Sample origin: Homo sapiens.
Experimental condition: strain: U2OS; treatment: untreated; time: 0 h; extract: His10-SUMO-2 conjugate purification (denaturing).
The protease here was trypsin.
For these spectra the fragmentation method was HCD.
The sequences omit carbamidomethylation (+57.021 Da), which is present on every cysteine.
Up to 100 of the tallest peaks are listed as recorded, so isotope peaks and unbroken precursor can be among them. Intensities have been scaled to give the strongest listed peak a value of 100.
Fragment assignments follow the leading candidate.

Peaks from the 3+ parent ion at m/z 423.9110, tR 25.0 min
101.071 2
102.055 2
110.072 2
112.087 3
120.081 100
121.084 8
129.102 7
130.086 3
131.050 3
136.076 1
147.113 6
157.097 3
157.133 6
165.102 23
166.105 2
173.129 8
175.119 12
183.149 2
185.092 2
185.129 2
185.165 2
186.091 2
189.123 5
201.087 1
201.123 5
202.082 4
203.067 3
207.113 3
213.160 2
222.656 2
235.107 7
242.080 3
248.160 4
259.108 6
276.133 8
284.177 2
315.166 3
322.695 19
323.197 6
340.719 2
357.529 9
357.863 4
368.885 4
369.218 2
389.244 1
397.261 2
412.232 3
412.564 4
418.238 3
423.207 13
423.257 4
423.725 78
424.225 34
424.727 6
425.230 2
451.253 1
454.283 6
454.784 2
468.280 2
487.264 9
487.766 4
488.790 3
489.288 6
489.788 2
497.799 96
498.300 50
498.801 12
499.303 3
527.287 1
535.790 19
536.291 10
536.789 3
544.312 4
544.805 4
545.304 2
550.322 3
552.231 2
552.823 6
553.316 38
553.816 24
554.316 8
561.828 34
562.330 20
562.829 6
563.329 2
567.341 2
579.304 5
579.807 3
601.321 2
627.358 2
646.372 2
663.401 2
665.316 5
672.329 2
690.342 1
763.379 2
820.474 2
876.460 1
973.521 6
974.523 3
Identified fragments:
Imm-Q 101.071
Imm-H 110.072
Imm-R-NH3 112.087
Imm-F 120.081
Imm-F iso1 121.084
y1 175.119
int(IV-CO) 185.165
int(SN) 202.082
int(IV) 213.160
b2-NH3 259.108
b2 276.133
y4++ 284.177
int(SNL) 315.166
y5++ 340.719
y6++ 397.261
parent-NH3+++ 418.238
y3-NH3 451.253
y7++ 454.283
y7++ iso1 454.784
y3 468.280
y8-H2O++ 488.790
y8-NH3++ 489.288
y8-NH3++ iso1 489.788
y8++ 497.799
y8++ iso1 498.300
y8++ iso2 498.801
y8++ iso3 499.303
y4-NH3 550.322
y9-H2O++ 552.823
y9-NH3++ 553.316
y9-NH3++ iso1 553.816
y9-NH3++ iso2 554.316
y9++ 561.828
y9++ iso1 562.330
y9++ iso2 562.829
y9++ iso3 563.329
y5-NH3 663.401
Top candidate: FQSNLIVHRR [firm]
Modified residues: none; Chemical formula: C56H92N20O14; Error: +0.8 ppm; Intensity explained: 56%; Source protein: B-cell lymphoma/leukemia 11B (BCL11B, Q9C0K0); Residues: 438-447; Organism: Homo sapiens; Neutral mass: 1268.711 Da